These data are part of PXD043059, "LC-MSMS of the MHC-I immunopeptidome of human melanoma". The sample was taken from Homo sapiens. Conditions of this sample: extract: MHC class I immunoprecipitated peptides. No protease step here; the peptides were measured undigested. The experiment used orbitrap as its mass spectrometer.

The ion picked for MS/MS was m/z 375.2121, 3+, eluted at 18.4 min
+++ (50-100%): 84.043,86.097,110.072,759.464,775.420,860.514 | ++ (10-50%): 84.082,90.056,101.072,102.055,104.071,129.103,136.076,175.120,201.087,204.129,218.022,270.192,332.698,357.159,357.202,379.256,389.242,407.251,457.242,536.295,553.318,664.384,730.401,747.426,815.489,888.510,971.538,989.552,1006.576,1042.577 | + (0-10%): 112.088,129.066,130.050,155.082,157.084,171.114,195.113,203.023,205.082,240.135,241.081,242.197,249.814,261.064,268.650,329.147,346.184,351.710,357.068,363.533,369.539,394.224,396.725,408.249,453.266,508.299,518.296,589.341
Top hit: RLHEKIQEA [very strong]
PTMs: none
Formula: C48H82N16O15
Theoretical neutral mass: 1122.6146 Da
Precursor error: -0.1 ppm
Explained intensity: 48%
Taxon: Homo sapiens
Peak identities: y1 = 90.056; b2 = 270.192; b3 = 407.251; b3^2 = 204.129; b4 = 536.295; b4^2 = 268.650; b5 = 664.384; b5^2 = 332.698; b6^2 = 389.242; b7^2 = 453.266; y2-H2O = 201.087; y3-H2O = 329.147; b6-H2O = 759.464; b7-NH3 = 888.510; a2 = 242.197; a3 = 379.256; a4 = 508.299; precursor-NH3^3 = 369.539; imm. E-H2O = 84.043; imm. K-NH3 = 84.082; imm. L/I = 86.097; imm. Q = 101.072; imm. E = 102.055; imm. H = 110.072; imm. R-NH3 = 112.088